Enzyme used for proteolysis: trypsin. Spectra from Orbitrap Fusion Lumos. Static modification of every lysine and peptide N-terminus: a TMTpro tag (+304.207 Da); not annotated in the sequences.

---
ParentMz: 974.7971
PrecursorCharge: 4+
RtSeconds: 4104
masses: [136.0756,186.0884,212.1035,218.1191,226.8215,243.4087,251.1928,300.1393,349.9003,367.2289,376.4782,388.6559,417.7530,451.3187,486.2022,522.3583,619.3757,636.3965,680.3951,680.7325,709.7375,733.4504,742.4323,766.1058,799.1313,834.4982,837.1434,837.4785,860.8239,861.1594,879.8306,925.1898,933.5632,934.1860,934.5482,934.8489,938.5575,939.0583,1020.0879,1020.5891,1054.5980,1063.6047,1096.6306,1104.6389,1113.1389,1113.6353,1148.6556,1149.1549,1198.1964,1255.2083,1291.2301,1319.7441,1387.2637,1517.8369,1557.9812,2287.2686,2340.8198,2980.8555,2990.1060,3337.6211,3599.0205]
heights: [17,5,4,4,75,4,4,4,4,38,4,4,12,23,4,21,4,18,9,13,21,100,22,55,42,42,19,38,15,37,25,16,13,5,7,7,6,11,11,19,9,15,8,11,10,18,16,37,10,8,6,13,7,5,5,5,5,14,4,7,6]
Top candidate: SKVKDQNYYSVAVNAGYYVTPNAK
Match confidence: near certain, 99%
Elemental formula: C153[13C]28H283N35[15N]8O50
Calculated monoisotopic mass: 3895.1626 Da
Explained intensity: 75%
Cleavages seen: 16 of 23
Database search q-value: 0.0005
Residues the ladder does not order: S1-Y8
Identified fragments:
733.45,y4
766.11,b12^3
799.13,b13^3
834.50,y5
837.48,b14^3 iso1
367.23,y4^2
861.16,b15^3 iso1
1149.15,b12^2 iso1
879.83,b16^3
451.32,y1
742.43,b11^3
522.36,y2
1020.59,b9^2 iso1
837.14,b14^3
1113.64,b11^2 iso1
636.40,y3
136.08,immonium Y
1148.66,b12^2
860.82,b15^3
1063.60,b10^2
680.73,b9^3 iso1
933.56,y6
417.75,y5^2
939.06,b8^2 iso1
1020.09,b9^2
1198.20,b13^2
1113.14,b11^2
1054.60,b10-H2O^2
680.40,b9^3
1255.21,b14^2
1096.63,y7
938.56,b8^2
186.09,int NA
934.19,b17^3
212.10,int PN
619.38,y3-NH3